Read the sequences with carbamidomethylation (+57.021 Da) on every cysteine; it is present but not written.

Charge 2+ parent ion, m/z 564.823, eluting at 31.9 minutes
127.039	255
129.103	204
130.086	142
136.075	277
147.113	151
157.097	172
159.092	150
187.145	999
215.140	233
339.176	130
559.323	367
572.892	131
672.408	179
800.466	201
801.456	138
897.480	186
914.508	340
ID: TLNGALGVQQK (0.99)
Formula: C48H85N15O16; Bond coverage: 5 of 10; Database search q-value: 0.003; Protein: Cell wall mannoprotein 1 (AO090023000804, Q2UGK8); Protein positions: 105-115
Peaks accounted for: 129.103 [y1-H2O], 130.086 [y1-NH3], 147.113 [y1], 157.097 [int. GV], 187.145 [a2], 215.140 [b2], 559.323 [y5], 672.408 [y6], 800.466 [y8], 897.480 [y9-NH3], 914.508 [y9]

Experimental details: The study's record names Lathyrus oleraceus and Aspergillus oryzae RIB40. Aqueous extracts of colonized peas; SDC lysis, TCEP/CAA reduction-alkylation, Lys-C/trypsin digestion, C18 cleanup; nanoLC C18 85 min gradient, Orbitrap Exploris 480 DDA HCD, technical triplicates. The sample: material: aqueous extract of colonized pea; time: 7 days; medium: whole yellow pea (solid-state fermentation). Proteins were subjected to digestion with trypsin. Instrument = Orbitrap Exploris 480.